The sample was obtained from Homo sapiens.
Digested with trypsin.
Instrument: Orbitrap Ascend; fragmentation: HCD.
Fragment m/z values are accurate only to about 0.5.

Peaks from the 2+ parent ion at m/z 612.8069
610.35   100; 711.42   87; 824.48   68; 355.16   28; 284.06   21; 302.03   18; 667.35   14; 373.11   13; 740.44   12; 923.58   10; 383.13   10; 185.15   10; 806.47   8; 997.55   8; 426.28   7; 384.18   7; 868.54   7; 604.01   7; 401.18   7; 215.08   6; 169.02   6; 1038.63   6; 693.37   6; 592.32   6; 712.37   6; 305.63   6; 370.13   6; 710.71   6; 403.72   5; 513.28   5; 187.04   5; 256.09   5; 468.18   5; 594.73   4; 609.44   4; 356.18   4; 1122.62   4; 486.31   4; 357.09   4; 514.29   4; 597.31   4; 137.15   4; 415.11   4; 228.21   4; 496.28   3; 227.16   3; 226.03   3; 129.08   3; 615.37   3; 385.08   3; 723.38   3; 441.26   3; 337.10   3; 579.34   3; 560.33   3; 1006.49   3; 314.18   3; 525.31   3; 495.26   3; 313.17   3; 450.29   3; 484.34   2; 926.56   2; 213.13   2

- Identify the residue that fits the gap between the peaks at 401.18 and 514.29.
  The gap equals 113.11 and corresponds to leucine or isoleucine (L/I), which has a residue mass of 113.08.

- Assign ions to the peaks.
  - 185.15: y1
- 256.09: y2
- 513.28: y4
- 610.35: y5
- 711.42: y6
- 824.48: y7
- 923.58: y8
- 1038.63: y9
- 187.04: b2
- 302.03: b3
- 401.18: b4
- 514.29: b5
- 615.37: b6
- 712.37: b7
- 495.26: y4-H2O
- 592.32: y5-H2O
- 693.37: y6-H2O
- 806.47: y7-H2O
- 169.02: b2-H2O
- 284.06: b3-H2O
- 383.13: b4-H2O
- 597.31: b6-H2O
- 373.11: a4
- 486.31: a5

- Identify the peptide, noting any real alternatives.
  EGDVLTPEQAR[Label:13C(6)15N(4)] [confident, 99%]

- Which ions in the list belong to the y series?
  y1, y2, y4, y5, y6, y7, y8 and y9.

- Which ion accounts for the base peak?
  Peak m/z 610.35 -> y5: the last 5 residues (PEQAR), charge 1+.